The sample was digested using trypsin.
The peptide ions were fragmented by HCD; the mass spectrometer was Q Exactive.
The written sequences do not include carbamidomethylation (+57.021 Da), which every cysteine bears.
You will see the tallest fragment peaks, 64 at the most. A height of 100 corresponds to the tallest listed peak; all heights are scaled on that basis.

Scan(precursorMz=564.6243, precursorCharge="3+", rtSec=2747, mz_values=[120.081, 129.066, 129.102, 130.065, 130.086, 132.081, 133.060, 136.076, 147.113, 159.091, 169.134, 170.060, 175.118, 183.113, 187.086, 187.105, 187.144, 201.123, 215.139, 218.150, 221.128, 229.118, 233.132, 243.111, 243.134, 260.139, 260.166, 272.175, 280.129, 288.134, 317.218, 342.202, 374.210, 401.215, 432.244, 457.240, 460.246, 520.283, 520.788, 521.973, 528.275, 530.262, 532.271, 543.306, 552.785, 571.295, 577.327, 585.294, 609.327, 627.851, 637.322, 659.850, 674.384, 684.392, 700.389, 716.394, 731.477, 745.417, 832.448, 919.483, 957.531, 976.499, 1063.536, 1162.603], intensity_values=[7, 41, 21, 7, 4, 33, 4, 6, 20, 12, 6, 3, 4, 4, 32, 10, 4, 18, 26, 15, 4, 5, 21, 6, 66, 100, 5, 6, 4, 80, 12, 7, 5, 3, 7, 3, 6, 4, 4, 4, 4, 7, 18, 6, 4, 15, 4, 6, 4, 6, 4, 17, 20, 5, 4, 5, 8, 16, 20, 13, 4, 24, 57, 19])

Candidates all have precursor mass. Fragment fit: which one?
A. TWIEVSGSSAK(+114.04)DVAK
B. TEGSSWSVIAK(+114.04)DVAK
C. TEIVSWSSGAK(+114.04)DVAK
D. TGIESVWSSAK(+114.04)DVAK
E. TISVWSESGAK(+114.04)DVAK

Answer: A
b and y ions with a match: 16 for A, 6 for B, 8 for C, 9 for D and 7 for E.

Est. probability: 99%
What each peak is:
- 129.10: y1-H2O+
- 130.09: y1-NH3+
- 147.11: y1+
- 159.09: imm W
- 187.11: internal VS
- 201.12: y2-NH3+
- 215.14: internal IE-CO
- 218.15: y2+
- 229.12: internal EV
- 243.13: internal IE
- 260.14: a2+
- 288.13: b2+
- 317.22: y3+
- 342.20: internal IEV
- 401.22: b3+
- 432.24: y4+
- 457.24: internal K(+114.04)DV
- 460.25: y8++
- 528.28: internal AK(+114.04)DV
- 530.26: b4+
- 532.27: y10++
- 637.32: y12-H2O++
- 674.38: y5+
- 745.42: y6+
- 832.45: y7+
- 919.48: y8+
- 976.50: y9+
- 1063.54: y10+
- 1162.60: y11+